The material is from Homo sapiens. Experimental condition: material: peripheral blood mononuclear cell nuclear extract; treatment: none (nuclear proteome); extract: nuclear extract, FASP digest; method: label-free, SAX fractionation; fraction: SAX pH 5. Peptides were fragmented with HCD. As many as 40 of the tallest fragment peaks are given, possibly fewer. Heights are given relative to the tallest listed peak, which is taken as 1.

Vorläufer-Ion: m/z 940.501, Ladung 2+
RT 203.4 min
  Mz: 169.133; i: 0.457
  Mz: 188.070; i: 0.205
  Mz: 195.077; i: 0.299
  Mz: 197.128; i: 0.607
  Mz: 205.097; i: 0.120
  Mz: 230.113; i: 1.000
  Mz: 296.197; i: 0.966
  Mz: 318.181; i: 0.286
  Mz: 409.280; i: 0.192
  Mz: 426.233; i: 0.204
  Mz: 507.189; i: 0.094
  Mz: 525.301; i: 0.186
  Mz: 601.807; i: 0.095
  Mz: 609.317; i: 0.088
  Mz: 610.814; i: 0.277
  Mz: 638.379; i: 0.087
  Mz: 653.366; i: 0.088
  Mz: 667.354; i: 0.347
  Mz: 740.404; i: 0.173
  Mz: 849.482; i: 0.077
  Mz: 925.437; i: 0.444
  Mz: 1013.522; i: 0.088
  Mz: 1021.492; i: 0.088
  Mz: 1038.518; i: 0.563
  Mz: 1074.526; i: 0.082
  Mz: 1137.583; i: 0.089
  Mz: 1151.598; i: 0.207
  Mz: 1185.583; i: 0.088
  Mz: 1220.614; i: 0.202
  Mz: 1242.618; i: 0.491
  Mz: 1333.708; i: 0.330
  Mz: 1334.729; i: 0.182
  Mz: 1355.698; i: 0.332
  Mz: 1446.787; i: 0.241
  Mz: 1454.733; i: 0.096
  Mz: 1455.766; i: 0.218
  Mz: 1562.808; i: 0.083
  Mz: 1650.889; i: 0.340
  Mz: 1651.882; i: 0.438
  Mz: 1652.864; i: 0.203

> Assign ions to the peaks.
- y1 +W, 205.097
- y2 +L, 318.181
- y6, 740.404
- y9 +SAD, 1013.522
- y11 +TA, 1185.583
- y12 +G, 1242.618
- y13 +L, 1355.698
- y16 +PVV, 1650.889
- b2 +TQ, 230.113
- b4 +PV, 426.233
- b5 +V, 525.301
- b6 +L, 638.379
- b16, 1562.808
- b9-H2O, 849.482
- internal-PVV, 296.197
- internal-PVVL, 409.280
- y16 13C, 1651.882

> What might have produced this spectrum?
TQPVVLGTASADHTALLW (firm)

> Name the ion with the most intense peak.
The signal at m/z 230.113 is annotated b2: the first 2 residues (TQ), charge 1+.

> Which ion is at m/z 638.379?
The signal at m/z 638.379 corresponds to b6, namely the first 6 residues (TQPVVL), charge 1+.

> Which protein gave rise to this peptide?
WD repeat-containing protein 37 (WDR37, Q9Y2I8), residues 167 to 184.